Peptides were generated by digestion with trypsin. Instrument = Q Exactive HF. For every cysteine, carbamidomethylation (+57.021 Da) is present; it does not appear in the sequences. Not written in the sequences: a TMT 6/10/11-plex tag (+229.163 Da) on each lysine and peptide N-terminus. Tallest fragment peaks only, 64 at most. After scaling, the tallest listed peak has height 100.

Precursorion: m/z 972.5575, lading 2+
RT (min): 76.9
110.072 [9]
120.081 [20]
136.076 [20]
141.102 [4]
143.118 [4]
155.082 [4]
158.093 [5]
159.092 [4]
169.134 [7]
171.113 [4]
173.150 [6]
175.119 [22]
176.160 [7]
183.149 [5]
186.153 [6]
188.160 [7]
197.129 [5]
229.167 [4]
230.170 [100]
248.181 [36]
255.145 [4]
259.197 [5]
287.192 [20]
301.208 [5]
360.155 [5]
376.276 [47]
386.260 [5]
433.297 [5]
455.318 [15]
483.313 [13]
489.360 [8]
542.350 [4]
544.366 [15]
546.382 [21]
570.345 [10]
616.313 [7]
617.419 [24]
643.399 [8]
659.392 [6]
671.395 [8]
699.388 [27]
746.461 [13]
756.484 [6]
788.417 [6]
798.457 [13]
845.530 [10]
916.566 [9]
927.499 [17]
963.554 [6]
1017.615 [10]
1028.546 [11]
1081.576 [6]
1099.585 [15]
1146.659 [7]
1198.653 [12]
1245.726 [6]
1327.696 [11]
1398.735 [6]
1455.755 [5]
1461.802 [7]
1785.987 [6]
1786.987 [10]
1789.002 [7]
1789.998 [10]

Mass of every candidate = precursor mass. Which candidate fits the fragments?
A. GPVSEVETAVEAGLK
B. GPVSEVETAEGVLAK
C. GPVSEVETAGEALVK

A, that is, GPVSEVETAVEAGLK. Matched b and y ion counts: 23 for A, 15 for B and 15 for C.

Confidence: almost certain, 99%
Identified fragments: y1 = 376.276, y2 = 489.360, y3 = 546.382, y4 = 617.419, y5 = 746.461, y6 = 845.530, y7 = 916.566, y8 = 1017.615, y9 = 1146.659, y10 = 1245.726, y12 = 1461.802, b1 = 287.192, b3 = 483.313, b4 = 570.345, b5 = 699.388, b6 = 798.457, b7 = 927.499, b8 = 1028.546, b9 = 1099.585, b10 = 1198.653, b11 = 1327.696, b12 = 1398.735, b13 = 1455.755, b9-H2O = 1081.576, a1 = 259.197, a3 = 455.318, a4 = 542.350, a5 = 671.395, precursor-H2O²⁺ = 963.554, int AV-CO = 143.118, int PV-CO = 169.134, int AV = 171.113, int PV = 197.129, tag ion = 230.170